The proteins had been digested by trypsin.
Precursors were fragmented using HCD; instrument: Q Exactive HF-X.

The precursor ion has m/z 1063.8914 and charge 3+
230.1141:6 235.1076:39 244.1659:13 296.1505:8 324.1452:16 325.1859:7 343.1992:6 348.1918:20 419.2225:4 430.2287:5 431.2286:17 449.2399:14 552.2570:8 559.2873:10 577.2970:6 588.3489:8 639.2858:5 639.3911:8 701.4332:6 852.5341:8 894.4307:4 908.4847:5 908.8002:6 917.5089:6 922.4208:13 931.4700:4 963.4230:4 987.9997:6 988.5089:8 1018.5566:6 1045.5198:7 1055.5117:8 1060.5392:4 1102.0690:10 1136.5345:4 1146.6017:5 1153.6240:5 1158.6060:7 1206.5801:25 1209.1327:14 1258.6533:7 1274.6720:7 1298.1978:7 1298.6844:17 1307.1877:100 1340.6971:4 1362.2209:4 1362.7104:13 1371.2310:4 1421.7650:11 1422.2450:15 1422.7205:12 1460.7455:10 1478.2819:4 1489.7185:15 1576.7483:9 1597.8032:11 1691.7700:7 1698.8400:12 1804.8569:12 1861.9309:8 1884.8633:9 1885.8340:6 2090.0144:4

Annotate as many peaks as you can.
588.3489,y(5)
701.4332,y(6) +L
917.5089,y(8) +SE
1018.5566,y(9) +T
1146.6017,y(10) +Q
1274.6720,y(11) +Q
1460.7455,y(12) +W
1597.8032,y(13) +H
1698.8400,y(14) +T
1861.9309,y(15) +Y
931.4700,y(15)^2
987.9997,y(16)^2 +I
2090.0144,y(17) +D
1045.5198,y(17)^2
1102.0690,y(18)^2 +L
1158.6060,y(19)^2 +L
1209.1327,y(20)^2 +T
1258.6533,y(21)^2 +V
1307.1877,y(22)^2 +P
1371.2310,y(23)^2 +Q
1421.7650,y(24)^2 +T
1478.2819,y(25)^2 +L
235.1076,b(2) +SF
348.1918,b(3) +L
449.2399,b(4) +T
577.2970,b(5) +Q
1298.1978,y(22)-H2O^2
1298.6844,y(22)-NH3^2
1362.2209,y(23)-H2O^2
1362.7104,y(23)-NH3^2
431.2286,b(4)-H2O
559.2873,b(5)-H2O
230.1141,internal-TQ
325.1859,internal-QPV
343.1992,internal-LTQ
988.5089,y(16)^2 M+1

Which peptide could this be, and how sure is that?
SFLTQPVTLLDIYTHWQQTSELGQKQK (very high, 99%)
Another precursor seems to contribute: HWLDSPWPGFFNVDGEPK [z=2] - y(2) 244.1659, b(2) 324.1452, y(4) 430.2287, b(4) 552.2570, b(5) 639.2858, b(7) 922.4208, y(11) 1206.5801, y(13) 1489.7185, y(14) 1576.7483, y(15) 1691.7700, y(16) 1804.8569